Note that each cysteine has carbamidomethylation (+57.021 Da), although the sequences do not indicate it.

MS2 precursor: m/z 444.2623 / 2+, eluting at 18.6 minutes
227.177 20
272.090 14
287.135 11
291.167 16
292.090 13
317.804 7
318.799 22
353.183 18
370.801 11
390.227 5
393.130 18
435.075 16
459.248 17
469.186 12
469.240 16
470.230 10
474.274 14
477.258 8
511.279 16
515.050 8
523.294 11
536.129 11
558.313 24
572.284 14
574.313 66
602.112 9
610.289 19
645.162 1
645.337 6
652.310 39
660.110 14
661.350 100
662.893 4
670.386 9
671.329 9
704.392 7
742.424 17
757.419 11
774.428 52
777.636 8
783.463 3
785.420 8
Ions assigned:
227.18,b2
291.17,y3
390.23,y4
459.25,y5-H2O
477.26,y5
574.31,y6
661.35,y7
757.42,y8-NH3
774.43,y8
Best candidate: ILSPSVGSK (firm)
Modifications: none
Chemical formula: C39H70N10O13
Monoisotopic mass: 886.5124 Da
Precursor error: -2.6 ppm
Share of listed intensity explained: 41%
Bond coverage: 6 of 8
Protein: TACC3 protein (TACC3, A6QL93)
Taxon: Bos taurus
Neutral mass: 886.510 Da
Residues the ladder does not order: G7-K9

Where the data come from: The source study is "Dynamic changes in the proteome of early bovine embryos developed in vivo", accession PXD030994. Sample source (organism): Bos taurus. Recorded for this sample: strain: Holstein (donor dams); material: pooled embryos; setting: developed in vivo; time: 8-12 cell stage. Protease: trypsin. These spectra were measured on timsTOF Pro.